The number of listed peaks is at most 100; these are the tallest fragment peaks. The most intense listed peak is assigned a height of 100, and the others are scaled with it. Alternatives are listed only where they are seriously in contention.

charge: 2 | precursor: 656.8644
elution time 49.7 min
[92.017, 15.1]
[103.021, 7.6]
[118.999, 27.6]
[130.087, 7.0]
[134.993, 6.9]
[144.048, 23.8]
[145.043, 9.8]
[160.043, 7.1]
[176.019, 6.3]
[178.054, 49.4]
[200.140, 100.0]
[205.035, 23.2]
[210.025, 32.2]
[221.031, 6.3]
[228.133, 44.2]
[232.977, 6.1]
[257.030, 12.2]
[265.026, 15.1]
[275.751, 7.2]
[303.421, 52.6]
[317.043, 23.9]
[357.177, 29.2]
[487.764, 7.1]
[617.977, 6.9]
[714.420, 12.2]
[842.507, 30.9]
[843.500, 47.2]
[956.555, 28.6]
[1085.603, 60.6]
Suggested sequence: NIELEVRNPTK
Match confidence: 0.90
Could also be: none close
Modifications: none | Elemental formula: C56H97N17O19 | Calculated mass: 1311.7147 Da | Error: -0.3 ppm | Bonds covered: 3 of 10 | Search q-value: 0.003 | Taxon: Drosophila virilis
Identified fragments: 130.087 is y1-NH3+, 200.140 is a2+, 228.133 is b2+, 357.177 is b3+, 714.420 is y6+, 956.555 is y8+, 1085.603 is y9+

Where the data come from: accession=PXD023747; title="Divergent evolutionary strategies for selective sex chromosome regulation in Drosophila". Species sampled: Drosophila virilis. Sample conditions: treatment: FLAG-only control pull-down; extract: anti-FLAG affinity purification, on-bead tryptic digest. Digested with trypsin. Spectra were acquired by HCD fragmentation; the instrument was Q Exactive HF.